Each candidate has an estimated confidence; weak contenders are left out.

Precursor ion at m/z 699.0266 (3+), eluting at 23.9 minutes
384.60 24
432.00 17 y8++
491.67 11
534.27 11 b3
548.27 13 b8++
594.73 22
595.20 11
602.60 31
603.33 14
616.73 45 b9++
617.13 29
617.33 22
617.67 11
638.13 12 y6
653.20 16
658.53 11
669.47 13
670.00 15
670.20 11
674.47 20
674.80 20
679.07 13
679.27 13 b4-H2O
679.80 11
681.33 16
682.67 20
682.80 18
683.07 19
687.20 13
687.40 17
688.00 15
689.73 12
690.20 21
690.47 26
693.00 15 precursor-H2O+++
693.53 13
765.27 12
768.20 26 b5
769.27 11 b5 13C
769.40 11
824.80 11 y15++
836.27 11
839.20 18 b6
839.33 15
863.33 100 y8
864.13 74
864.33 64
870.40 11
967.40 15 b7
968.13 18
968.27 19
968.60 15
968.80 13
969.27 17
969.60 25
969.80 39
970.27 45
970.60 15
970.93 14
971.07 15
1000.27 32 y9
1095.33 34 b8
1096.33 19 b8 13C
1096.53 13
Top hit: (+304.21)-AASYAAQQHPQAAASYR (confident)
Formula: C85[13C]7H140N26[15N]2O28
Theoretical neutral mass: 2094.0567 Da
Error: +0.6 ppm
Bond coverage: 8 of 16
Protein match: RNA-binding protein 14 (RBM14, Q96PK6)
Residues: 525-541

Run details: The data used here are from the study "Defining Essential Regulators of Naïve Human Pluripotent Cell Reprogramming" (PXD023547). The sample was prepared from Homo sapiens. Sample details: material: pluripotent stem cell chromatin; extract: anti-PCGF3+5 chromatin immunoprecipitation (RIME). The proteins had been digested by trypsin. Acquisition: CID on Orbitrap Fusion Lumos. Fragment masses are of low resolution, good to about 0.5 m/z.